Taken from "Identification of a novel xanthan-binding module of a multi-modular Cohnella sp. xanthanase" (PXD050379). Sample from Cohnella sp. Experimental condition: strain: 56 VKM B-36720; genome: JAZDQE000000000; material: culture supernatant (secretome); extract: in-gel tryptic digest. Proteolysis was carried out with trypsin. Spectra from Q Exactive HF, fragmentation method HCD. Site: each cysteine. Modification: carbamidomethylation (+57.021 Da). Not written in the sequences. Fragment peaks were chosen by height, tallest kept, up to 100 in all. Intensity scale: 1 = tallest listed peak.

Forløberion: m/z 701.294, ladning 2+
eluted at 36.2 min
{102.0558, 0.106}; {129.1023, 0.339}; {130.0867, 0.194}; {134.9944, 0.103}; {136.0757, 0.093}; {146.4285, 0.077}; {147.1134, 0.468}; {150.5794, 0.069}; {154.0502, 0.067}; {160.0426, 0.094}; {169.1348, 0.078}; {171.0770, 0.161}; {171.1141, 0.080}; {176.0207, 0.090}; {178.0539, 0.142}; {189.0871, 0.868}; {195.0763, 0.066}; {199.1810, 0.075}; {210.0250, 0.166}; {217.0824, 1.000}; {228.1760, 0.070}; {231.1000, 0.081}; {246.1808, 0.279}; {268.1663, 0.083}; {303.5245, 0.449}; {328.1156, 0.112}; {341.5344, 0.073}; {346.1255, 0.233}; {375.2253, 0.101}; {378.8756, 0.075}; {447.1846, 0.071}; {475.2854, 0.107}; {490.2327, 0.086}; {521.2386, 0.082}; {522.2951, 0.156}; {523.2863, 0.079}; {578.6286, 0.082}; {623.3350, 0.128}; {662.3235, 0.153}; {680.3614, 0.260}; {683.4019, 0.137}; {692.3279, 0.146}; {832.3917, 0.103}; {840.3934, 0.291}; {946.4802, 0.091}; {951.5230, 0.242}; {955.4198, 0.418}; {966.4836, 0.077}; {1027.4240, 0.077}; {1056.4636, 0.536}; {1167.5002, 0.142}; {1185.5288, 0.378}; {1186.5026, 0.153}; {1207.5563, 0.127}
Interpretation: SEETDCGTFEVK
Confidence: secure
Molecular formula: C57H88N14O25S
Bonds covered: 10 of 11
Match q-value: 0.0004
Neutral mass: 1400.573 Da
Stretches of unproven order: S1-E2
Fragment ions: {"y1+": 147.1134, "y2+": 246.1808, "y3+": 375.2253, "y4+": 522.2951, "y5+": 623.3350, "y6+": 680.3614, "y7+": 840.3934, "y8+": 955.4198, "y9+": 1056.4636, "b2+": 217.0824, "b3+": 346.1255, "y1-H2O+": 129.1023, "y1-NH3+": 130.0867, "y10-H2O+": 1167.5002, "b3-H2O+": 328.1156, "a2+": 189.0871, "int. ET": 231.1000, "imm. E": 102.0558}